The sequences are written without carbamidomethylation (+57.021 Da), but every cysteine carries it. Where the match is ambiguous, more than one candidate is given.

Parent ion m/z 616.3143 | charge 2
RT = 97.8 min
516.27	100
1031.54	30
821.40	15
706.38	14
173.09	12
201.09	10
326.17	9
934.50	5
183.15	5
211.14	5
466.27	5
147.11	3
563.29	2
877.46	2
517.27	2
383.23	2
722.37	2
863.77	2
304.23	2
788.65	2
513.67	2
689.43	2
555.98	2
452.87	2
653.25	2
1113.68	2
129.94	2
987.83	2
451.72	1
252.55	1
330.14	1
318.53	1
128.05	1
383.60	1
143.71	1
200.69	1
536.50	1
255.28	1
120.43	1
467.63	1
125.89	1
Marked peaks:
* 147.11 = y1
* 706.38 = y5
* 821.40 = y6
* 934.50 = y7
* 1031.54 = y8
* 516.27 = y8 2+
* 201.09 = b2
* 173.09 = a2
* 183.15 = internal PL-CO
* 211.14 = internal PL
* 326.17 = internal PK[Succinyl]
Call: AEPLDPK[Succinyl]SFK (prob. 0.70); or AEPLDPKSFK[Succinyl] (prob. 0.20)
Protein match: ATP synthase subunit 5, mitochondrial (ATP5, P09457)

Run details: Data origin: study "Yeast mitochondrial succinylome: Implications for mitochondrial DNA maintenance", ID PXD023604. The origin of the sample is Saccharomyces cerevisiae. Mitoplast proteins acetone-precipitated, reduced, alkylated, trypsin-digested, oxidised with H2O2, C18 SPE; 5% kept for protein background, 95% enriched with anti-succinyllysine antibody resin; LC-MS/MS on LTQ Orbitrap Elite. Sample conditions: material: mitochondria (mitoplasts); genotype: wild type; extract: anti-succinyllysine enrichment. Digestion: trypsin. Precursors were fragmented using HCD; instrument: LTQ Orbitrap Elite.